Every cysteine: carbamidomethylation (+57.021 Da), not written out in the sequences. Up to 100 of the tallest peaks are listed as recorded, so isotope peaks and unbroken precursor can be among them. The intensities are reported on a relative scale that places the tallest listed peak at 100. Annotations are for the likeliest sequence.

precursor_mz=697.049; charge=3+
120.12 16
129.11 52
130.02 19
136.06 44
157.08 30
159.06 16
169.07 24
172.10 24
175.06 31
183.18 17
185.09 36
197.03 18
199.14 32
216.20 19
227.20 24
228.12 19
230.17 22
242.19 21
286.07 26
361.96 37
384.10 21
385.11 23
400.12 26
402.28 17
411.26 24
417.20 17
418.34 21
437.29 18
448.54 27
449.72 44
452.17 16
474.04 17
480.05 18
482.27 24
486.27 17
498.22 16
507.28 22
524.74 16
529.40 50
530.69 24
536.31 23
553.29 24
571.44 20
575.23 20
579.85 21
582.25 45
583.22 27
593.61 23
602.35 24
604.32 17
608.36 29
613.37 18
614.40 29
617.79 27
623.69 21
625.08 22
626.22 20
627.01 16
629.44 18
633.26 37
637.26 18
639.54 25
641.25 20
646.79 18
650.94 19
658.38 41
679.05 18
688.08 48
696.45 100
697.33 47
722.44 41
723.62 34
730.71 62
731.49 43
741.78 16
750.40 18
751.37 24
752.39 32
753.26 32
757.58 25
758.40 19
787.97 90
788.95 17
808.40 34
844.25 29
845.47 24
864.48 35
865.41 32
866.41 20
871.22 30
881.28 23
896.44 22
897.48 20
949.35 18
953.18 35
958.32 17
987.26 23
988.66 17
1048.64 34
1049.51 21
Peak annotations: 175.06: y1 +R, 417.20: y3 +EI, 658.38: y6 +LAG, 650.94: y12++, 953.18: y17++, 988.66: y18++ +A, 185.09: b2 +IA, 575.23: b5 +CET, 553.29: b10++, 958.32: b18++, 157.08: a2 or y1-H2O, 474.04: b4 or y4, 808.40: y15++ or b15++
Candidate sequences:
1. IACETLTTTNKVVLAGEIR, 99%
PTMs: only the fixed ones | Monoisotopic mass: 2088.1249 Da | Intensity explained: 12% | Bond coverage: 8 of 18 | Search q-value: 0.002 | Protein match: S-adenosylmethionine synthase (metK, A0ABU5LQD6)

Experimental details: The study covers Rhizobium sp. Leaf68 and Sphingomonas sp. Leaf257. Proteins were digested with trypsin. Spectra from Orbitrap Fusion, fragmentation method HCD. MS2 resolution: low (0.5 m/z tolerance).